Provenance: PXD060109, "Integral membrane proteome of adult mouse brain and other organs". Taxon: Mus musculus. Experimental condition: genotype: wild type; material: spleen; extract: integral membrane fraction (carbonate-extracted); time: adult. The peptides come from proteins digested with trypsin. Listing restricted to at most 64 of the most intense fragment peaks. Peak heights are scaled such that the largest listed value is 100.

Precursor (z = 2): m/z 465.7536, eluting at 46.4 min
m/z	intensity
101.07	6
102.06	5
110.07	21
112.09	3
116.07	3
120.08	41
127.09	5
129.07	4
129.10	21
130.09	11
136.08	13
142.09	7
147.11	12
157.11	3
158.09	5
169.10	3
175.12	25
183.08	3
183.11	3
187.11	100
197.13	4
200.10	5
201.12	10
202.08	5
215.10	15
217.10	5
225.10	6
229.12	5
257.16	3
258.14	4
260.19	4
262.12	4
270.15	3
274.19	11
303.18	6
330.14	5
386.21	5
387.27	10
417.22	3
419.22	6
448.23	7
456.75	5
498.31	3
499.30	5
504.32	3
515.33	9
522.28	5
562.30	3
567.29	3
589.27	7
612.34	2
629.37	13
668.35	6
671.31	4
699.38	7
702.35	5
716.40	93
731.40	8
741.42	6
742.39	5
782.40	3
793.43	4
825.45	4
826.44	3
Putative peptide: DVSNQIVR - 0.99
Mods: none
Error: -0.4 ppm
Cleavages seen: 6 of 7
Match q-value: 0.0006
From protein: Eosinophil peroxidase (Epx, P49290)
Protein's organism: Mus musculus
Precursor neutral mass: 929.493 Da
Order taken from the database: D1-V2
Fragment matches:
mz,ion
187.11,a2
716.40,y6
175.12,y1
215.10,b2
629.37,y5
274.19,y2
387.27,y3
515.33,y4
699.38,y6-NH3
101.07,imm(Q)
330.14,internal-SNQ
158.09,y1-NH3
202.08,internal-SN
498.31,y4-NH3
112.09,imm(R-NH3)
157.11,y1-H2O
257.16,y2-NH3
612.34,y5-NH3